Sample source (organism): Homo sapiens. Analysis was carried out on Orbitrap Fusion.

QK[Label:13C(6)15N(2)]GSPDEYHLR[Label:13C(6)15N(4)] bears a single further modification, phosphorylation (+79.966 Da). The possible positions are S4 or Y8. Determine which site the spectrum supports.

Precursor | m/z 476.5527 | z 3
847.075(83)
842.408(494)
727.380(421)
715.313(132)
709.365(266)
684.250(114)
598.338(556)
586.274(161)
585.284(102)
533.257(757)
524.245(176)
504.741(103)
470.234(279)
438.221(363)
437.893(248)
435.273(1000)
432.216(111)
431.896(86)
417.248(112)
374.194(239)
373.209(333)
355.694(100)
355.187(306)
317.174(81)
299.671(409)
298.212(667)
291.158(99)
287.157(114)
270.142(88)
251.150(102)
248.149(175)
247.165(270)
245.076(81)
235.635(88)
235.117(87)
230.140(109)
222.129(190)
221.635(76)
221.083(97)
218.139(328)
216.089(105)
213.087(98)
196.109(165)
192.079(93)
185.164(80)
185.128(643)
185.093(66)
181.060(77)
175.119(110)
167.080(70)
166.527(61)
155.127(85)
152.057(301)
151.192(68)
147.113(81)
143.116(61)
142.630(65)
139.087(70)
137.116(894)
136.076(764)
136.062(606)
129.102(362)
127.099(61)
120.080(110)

The peptide is QK[Label:13C(6)15N(2)]GS[Phospho]PDEYHLR[Label:13C(6)15N(4)], with the modification on S4. y4+ at 598.338, y5+ at 727.380 and y6+ at 842.408: consistent with S4, not with Y8.

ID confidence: 99%
Fragment matches:
* 136.076 = imm. Y
* 185.093 = int(PD-CO)
* 185.128 = y1+
* 213.087 = int(PD)
* 218.139 = y3++
* 245.076 = int(DE)
* 247.165 = b2-H2O+
* 248.149 = b2-NH3+
* 251.150 = int(HL)
* 291.158 = y4-NH3++
* 298.212 = y2+
* 299.671 = y4++
* 355.187 = y5-H2O++
* 355.694 = y5-H2O++ isotope
* 435.273 = y3+
* 470.234 = y7++
* 504.741 = y8-H3PO4++
* 533.257 = y9-H3PO4++
* 598.338 = y4+
* 684.250 = b6-NH3+
* 709.365 = y5-H2O+
* 727.380 = y5+
* 842.408 = y6+